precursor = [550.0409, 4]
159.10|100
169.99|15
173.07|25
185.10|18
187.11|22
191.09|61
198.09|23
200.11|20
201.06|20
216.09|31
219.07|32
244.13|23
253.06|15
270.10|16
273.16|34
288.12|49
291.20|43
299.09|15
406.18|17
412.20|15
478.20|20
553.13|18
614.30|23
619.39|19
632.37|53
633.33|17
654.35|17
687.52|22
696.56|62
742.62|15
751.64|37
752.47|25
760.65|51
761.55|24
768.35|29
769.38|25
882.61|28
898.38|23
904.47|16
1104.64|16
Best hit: FAGSAGWEGTESLK(+8)K(+8)PEDK(+8)K(+8) - confident
Modified residues: a heavy SILAC label on K14, a heavy SILAC label on K15, a heavy SILAC label on K19 and a heavy SILAC label on K20; Precursor mass error: -1.1 ppm; Bond coverage: 11 of 19; Source protein: Protein Red (IK, Q13123); Protein positions: 414-433; Organism: Homo sapiens; Observed mass: 2196.134 Da; Order not fixed by the main ion series: F1-A2, G3-A5, G6-W7, G9-T10, S12-L13, P16-E17
Ion assignments:
immonium W: 159.10
a2: 191.09
b2: 219.07
y2-H2O: 273.16
y2: 291.20
y3: 406.18
y10³⁺: 412.20
y9²⁺: 553.13
y5-H2O: 614.30
y5: 632.37
y5 isotope: 633.33
y12-H2O²⁺: 687.52
y12²⁺: 696.56
y13²⁺: 760.65
y6: 768.35
y15²⁺: 882.61
y7: 904.47
y9: 1104.64

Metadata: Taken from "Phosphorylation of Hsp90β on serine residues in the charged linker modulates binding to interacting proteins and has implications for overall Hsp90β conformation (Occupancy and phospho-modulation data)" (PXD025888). In terms of species, the sample is from Homo sapiens. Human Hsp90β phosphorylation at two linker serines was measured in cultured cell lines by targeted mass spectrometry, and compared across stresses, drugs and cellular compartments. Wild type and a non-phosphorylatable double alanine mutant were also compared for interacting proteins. MS used: Orbitrap Fusion. Low-resolution MS/MS; allow 0.5 m/z on fragment masses.